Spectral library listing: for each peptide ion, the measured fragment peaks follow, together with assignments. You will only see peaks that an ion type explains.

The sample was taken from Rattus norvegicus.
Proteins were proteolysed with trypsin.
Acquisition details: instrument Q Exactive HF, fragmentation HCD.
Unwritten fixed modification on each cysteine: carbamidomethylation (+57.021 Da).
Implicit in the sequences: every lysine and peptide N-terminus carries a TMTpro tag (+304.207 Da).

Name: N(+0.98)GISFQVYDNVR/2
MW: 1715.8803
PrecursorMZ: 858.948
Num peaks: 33
120.081 23 Imm-F
136.076 35 Imm-Y
158.093 8 y1-NH3+
175.119 56 y1+
186.124 11 int(NV-CO)
207.113 8 int(SF-CO)
214.119 7 int(NV)
230.078 6 int(DN)
235.108 8 int(SF)
257.161 7 y2-NH3+
274.187 10 y2+
276.135 11 int(FQ)
279.098 7 int(YD)
305.214 40 cleaved tag
363.166 10 int(SFQ)
371.204 22 y3-NH3+
388.230 100 y3+
392.246 13 a1+
393.141 8 int(YDN)
420.241 75 b1+
477.263 7 b2+
486.231 6 y4-NH3+
503.258 11 y4+
562.353 7 a3+
590.346 11 b3+
659.369 10 b4-H2O+
666.322 10 y5+
677.379 16 b4+
765.389 7 y6+
796.453 21 a5+
824.447 8 b5+
952.506 18 b6+
1297.654 96 y11+
ID confidence: confident

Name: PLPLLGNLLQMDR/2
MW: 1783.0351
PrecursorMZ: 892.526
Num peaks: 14
158.093 12 y1-NH3+
175.119 97 y1+
285.156 20 int(LGN)
305.214 100 cleaved tag
374.273 16 a1+
487.356 70 a2+
515.352 60 b2+
608.376 18 int(PLLGNL)
662.329 15 y5+
725.487 38 b4+
775.413 12 y6+
946.478 26 y8+
1059.562 16 y9+
1269.700 74 y11+
ID confidence: confident